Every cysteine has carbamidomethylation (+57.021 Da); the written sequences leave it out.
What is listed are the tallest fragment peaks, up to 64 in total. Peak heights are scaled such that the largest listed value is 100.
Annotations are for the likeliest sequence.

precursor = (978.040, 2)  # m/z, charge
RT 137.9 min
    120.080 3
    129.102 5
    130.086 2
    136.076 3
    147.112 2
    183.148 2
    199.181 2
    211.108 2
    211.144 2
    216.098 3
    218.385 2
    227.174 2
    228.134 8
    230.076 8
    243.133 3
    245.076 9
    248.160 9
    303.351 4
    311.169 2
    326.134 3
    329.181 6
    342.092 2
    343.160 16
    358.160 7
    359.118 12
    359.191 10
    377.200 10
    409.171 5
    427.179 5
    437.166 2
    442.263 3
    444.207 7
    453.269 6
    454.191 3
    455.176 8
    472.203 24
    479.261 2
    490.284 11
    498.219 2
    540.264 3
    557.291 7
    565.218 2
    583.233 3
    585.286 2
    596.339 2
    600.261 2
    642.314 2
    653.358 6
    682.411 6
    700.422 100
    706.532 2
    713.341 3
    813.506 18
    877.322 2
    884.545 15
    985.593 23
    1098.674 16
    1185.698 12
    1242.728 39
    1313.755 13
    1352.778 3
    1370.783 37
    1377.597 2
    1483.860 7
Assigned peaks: 129.102 = y1-H2O | 130.086 = y1-NH3 | 147.112 = y1 | 183.148 = int. LP-CO | 199.181 = int. II-CO | 211.108 = b2-NH3 | 211.144 = int. LP | 216.098 = int. AGS | 227.174 = int. II | 228.134 = b2 | 230.076 = int. ND | 243.133 = int. EL | 245.076 = int. DE | 248.160 = y2 | 326.134 = b3-NH3 | 329.181 = int. AGSL | 343.160 = b3 | 358.160 = int. DEL | 359.118 = int. NDE | 359.191 = y3-H2O | 377.200 = y3 | 444.207 = a4 | 453.269 = int. PIIE | 454.191 = b4-H2O | 455.176 = b4-NH3 | 472.203 = b4 | 490.284 = y4 | 557.291 = a5 | 585.286 = b5 | 642.314 = b6 | 682.411 = y6-H2O | 700.422 = y6 | 713.341 = b7 | 813.506 = y7 | 884.545 = y8 | 985.593 = y9 | 1098.674 = y10 | 1185.698 = y11 | 1242.728 = y12 | 1313.755 = y13 | 1352.778 = y14-H2O | 1370.783 = y14 | 1483.860 = y15
ID: LNDELGAGSLTALPIIETK
Reliability: 99%
Molecular formula: C86H147N21O30; Theoretical neutral mass: 1954.0623 Da; Intensity explained: 89%; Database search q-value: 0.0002; Measured neutral mass: 1954.065 Da

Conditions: This sample is of Nautilia sp. PV-1 origin. Recorded for this sample: strain: PV-1; material: cells; genome: NZ_CP026530. The protease used was trypsin. What were the spectra measured on? Q Exactive HF.